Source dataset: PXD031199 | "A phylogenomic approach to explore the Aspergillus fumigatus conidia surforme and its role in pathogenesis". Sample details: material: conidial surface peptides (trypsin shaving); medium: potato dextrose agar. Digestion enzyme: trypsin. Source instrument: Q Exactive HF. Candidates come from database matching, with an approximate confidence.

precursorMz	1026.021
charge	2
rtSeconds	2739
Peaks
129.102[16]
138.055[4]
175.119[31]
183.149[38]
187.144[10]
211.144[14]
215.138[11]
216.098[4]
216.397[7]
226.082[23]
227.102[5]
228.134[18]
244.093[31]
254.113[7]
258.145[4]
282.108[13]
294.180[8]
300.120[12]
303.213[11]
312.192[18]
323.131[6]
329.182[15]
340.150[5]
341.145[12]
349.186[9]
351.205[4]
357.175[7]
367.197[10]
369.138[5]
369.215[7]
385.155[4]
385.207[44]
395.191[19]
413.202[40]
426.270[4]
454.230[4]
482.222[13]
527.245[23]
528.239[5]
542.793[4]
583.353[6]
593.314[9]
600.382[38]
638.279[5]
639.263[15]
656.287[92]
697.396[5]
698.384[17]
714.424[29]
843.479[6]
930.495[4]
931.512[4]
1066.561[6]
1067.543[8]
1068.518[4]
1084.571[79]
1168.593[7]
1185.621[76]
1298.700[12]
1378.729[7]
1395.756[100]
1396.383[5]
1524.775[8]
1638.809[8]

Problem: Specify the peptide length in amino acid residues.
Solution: 19 residues.

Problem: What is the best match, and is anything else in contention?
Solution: (-17.03)-QSTLNEPITGPSENPSLKR
Match confidence: very strong
Lower-ranked matches: none

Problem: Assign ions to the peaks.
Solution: 175.119: y1; 303.213: y2; 600.382: y5; 714.424: y6; 930.495: y8; 1084.571: y10; 542.793: y10(2+); 1185.621: y11; 593.314: y11(2+); 1298.700: y12; 1395.756: y13; 698.384: y13(2+); 300.120: b3; 413.202: b4; 527.245: b5; 656.287: b6; 583.353: y5-NH3; 697.396: y6-NH3; 1066.561: y10-H2O; 1067.543: y10-NH3; 1168.593: y11-NH3; 1378.729: y13-NH3; 282.108: b3-H2O; 395.191: b4-H2O; 638.279: b6-H2O; 639.263: b6-NH3; 385.207: a4; 183.149: PI-CO internal; 187.144: TL-CO internal; 211.144: PI internal; 215.138: TL internal; 216.098: NE-CO internal; 226.082: NE-H2O internal; 227.102: EP internal; 228.134: LN internal; 244.093: NE internal; 294.180: PIT-H2O internal; 312.192: PIT internal; 329.182: TLN internal; 341.145: NEP internal; 357.175: LNE internal; 369.215: PITG internal; 426.270: PSLK internal; 454.230: LNEP internal

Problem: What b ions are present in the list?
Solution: b3, b4, b5 and b6.

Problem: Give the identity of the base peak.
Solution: The identity of the m/z 1395.756 peak is y13: the last 13 residues (PITGPSENPSLKR), charge 1+.

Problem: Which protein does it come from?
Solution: Uncharacterized protein (ALT_6244, A0AAN4PLL3, Aspergillus lentulus), residues 8 to 26.

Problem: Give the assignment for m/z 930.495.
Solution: The m/z 930.495 peak is y8, meaning the last 8 residues (SENPSLKR), charge 1+.